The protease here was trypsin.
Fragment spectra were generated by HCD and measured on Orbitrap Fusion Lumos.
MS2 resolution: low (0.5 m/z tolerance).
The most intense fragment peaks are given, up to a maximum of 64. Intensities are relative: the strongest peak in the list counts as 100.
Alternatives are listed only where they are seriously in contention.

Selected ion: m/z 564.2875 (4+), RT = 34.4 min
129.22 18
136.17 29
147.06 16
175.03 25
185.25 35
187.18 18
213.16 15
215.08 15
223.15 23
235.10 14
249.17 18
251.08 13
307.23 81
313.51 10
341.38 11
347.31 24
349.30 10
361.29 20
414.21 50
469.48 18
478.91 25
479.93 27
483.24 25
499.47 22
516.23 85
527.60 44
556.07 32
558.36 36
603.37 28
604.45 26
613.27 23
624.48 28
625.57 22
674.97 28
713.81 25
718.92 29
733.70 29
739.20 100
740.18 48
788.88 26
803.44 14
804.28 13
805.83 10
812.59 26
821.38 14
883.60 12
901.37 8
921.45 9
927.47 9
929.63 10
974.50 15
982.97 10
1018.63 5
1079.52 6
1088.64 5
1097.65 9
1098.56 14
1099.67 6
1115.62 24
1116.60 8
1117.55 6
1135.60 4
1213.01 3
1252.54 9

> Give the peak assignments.
175.03 -> y1 +R; 516.23 -> y4 +PED; 613.27 -> y5 +P; 307.23 -> y5(2+); 718.92 -> y14(2+); 921.45 -> y18(2+); 414.21 -> b3 +LYH; 624.48 -> b5 +LP; 361.29 -> b6(2+) +P; 821.38 -> b16(2+); 982.97 -> b19(2+) +PPE; 1079.52 -> y10-NH3; 812.59 -> b16-H2O(2+); 249.17 -> a2; 136.17 -> immonium Y

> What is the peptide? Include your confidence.
LYHLPPPSVGPHSTASPPEDR
Probability correct: 99%

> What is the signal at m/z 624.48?
Peak m/z 624.48 -> b5: the first 5 residues (LYHLP), charge 1+.

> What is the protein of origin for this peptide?
Neuron navigator 1 (Nav1, Q8CH77), residues 1809 to 1829.